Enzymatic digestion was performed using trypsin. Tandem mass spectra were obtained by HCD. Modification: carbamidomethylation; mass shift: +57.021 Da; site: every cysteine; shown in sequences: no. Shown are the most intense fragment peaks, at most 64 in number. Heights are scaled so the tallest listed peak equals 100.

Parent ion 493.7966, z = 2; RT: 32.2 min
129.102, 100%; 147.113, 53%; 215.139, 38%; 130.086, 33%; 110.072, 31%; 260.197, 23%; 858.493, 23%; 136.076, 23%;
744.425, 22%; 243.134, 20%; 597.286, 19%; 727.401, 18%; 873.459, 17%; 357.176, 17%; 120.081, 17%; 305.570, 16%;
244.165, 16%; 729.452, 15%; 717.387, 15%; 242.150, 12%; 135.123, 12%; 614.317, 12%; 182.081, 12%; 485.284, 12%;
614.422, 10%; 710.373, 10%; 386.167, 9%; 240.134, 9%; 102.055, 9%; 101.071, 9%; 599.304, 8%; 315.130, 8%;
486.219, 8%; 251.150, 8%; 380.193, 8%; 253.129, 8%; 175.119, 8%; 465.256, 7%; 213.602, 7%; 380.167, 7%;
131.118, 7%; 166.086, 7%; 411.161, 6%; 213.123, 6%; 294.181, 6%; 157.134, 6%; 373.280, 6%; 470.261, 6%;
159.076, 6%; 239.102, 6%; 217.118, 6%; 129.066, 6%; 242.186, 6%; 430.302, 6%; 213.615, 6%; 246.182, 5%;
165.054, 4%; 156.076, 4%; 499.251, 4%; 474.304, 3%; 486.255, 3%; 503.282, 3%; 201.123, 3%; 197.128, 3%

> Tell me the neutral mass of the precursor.
The expression (m/z − 1.00728) × 2 evaluates to 985.579 Da.

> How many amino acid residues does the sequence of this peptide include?
Residues: 8.

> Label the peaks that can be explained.
129.102 (y1-H2O), 147.113 (y1), 130.086 (y1-NH3), 260.197 (y2), 858.493 (y7), 597.286 (b5-NH3), 727.401 (b6), 357.176 (internal DLQ), 729.452 (y6), 614.317 (b5), 485.284 (parent-NH3 2+), 614.422 (y5), 710.373 (b6-NH3), 240.134 (b2-H2O), 102.055 (immonium E), 101.071 (immonium Q), 486.219 (internal EDLQ), 373.280 (y3), 470.261 (internal DLQI), 242.186 (y2-H2O), 486.255 (b4)

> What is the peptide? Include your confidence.
KEDLQILK, probability 99%

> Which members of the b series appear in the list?
b4, b5 and b6.